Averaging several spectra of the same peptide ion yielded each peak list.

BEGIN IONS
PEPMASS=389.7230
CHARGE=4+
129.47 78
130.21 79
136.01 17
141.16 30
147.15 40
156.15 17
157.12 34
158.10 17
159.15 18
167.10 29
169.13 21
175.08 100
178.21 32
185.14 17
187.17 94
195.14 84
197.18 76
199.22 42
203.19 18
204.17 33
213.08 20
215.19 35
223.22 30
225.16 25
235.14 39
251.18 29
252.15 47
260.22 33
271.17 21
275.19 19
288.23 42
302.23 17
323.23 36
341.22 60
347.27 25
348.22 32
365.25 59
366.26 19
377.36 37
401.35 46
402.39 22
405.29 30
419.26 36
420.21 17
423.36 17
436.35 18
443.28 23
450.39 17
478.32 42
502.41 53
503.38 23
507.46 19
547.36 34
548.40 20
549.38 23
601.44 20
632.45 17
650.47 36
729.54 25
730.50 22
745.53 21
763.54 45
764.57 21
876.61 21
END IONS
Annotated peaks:
147.15 → y(1)+
175.08 → a(2)+
185.14 → b(2)-H2O+
203.19 → b(2)+
204.17 → y(2)+
275.19 → y(5)++
288.23 → a(3)+
323.23 → y(3)-H2O+
341.22 → y(3)+
478.32 → y(4)+
507.46 → y(9)++
549.38 → y(5)+
650.47 → y(6)+
763.54 → y(7)+
764.57 → y(7)+ isotope
876.61 → y(8)+
First choice: TTLLNHILTAHHGK
Confidence: 0.99
Monoisotopic mass: 1554.8631 Da
Share of listed intensity explained: 26%
Backbone bonds with an ion: 10 of 13
Stretches of unproven order: L3-N5

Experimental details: The sample derives from Zea mays. Fragmentation method: HCD. The fragment scans are low resolution (about ±0.5 m/z).